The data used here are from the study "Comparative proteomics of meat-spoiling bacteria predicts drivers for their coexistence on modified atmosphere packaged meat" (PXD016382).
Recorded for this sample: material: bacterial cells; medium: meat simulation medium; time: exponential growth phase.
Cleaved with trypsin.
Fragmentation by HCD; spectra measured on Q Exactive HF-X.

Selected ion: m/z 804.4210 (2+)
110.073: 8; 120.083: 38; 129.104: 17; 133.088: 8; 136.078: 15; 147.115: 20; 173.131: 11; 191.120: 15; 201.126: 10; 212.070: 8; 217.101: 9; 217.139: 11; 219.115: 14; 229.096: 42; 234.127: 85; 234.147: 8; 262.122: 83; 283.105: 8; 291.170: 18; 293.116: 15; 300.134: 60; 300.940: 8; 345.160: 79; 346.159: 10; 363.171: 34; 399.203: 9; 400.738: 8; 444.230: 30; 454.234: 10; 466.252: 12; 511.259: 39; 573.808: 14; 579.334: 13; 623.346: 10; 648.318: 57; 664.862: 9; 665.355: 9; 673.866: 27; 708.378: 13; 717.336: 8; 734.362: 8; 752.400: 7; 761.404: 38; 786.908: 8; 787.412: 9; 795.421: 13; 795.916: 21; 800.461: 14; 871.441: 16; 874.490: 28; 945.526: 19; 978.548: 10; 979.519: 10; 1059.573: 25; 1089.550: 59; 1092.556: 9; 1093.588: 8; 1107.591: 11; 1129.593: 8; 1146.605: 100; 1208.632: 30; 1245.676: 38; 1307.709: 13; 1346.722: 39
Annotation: {"immonium H": 110.073, "immonium F": 120.083, "y1-H2O": 129.104, "immonium Y": 136.078, "y1": 147.115, "int TV-CO": 173.131, "int TV": 201.126, "a2": 234.127, "y2": 234.147, "b2": 262.122, "y3": 291.170, "b3-H2O": 345.160, "b3": 363.171, "b4-H2O": 444.230, "y4": 454.234, "y5": 511.259, "y11^2": 573.808, "y12^2": 623.346, "y6": 648.318, "y13-H2O^2": 664.862, "y13-NH3^2": 665.355, "y13^2": 673.866, "b7-NH3": 717.336, "b7": 734.362, "y7": 761.404, "p-H2O^2": 795.421, "p-NH3^2": 795.916, "y8": 874.490, "y9": 945.526, "y10": 1059.573, "y11": 1146.605, "y12": 1245.676, "y13": 1346.722}
Proposed peptide: NFTVSNAIIHGYGSK, very high, 99%
Mods: none | Formula: C72H110N20O22 | Calculated mass: 1606.8104 Da | Intensity explained: 67% | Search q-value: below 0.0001 | Neutral mass: 1606.827 Da | Stretches of unproven order: N1-F2